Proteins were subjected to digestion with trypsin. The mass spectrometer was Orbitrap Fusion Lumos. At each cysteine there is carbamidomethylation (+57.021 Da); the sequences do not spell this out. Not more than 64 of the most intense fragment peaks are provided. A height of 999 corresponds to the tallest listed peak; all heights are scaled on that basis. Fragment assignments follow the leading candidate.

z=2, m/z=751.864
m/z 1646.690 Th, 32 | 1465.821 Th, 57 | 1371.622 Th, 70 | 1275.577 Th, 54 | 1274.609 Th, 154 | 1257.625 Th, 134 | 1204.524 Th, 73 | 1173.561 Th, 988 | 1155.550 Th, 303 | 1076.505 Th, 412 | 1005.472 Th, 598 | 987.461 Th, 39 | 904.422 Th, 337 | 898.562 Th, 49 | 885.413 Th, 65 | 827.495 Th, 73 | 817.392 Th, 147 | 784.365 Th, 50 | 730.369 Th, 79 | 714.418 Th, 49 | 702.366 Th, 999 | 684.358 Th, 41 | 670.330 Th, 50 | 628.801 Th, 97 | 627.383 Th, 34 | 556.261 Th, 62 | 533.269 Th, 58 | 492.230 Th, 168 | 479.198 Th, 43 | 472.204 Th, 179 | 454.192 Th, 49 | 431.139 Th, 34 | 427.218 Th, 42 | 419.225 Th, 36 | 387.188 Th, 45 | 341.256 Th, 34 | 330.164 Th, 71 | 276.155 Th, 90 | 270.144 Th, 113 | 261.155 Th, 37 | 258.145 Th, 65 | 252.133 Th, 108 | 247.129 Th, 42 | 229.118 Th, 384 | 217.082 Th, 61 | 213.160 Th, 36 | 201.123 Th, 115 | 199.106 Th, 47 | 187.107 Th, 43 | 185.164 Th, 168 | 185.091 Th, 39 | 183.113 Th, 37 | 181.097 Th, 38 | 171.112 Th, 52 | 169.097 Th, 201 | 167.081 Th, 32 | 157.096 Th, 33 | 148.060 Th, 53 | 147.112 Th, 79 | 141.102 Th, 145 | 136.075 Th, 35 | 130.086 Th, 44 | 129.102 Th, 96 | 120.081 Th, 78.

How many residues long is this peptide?
14 residues.

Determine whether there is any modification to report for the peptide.
No modification to report.

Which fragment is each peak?
147.11: y1
276.16: y2
492.23: y4
702.37: y6
817.39: y7
904.42: y8
1005.47: y9
1076.51: y10
1173.56: y11
1274.61: y12
229.12: b2
330.16: b3
427.22: b4
129.10: y1-H2O
130.09: y1-NH3
258.15: y2-H2O
387.19: y3-H2O
684.36: y6-H2O
987.46: y9-H2O
1155.55: y11-H2O
628.80: y12-H2O++
1371.62: y13-H2O
201.12: a2
141.10: internal PA-CO
169.10: internal PA
171.11: internal TP-CO
181.10: internal TP-H2O
199.11: internal TP
217.08: internal DT
252.13: internal TPA-H2O
270.14: internal TPA
472.20: internal PATSD
556.26: internal PLSEE

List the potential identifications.
LDTPATSDPLSEEK
Est. probability: 99%
Likely also present: VIPSFM(ox)CQAGDFTNHNGTGGK/3 at m/z 752.00, with b2 213.16, y3 261.16, y5 419.23, y6 533.27, y8 784.37, y9 885.41, y12 1204.52, y13 1275.58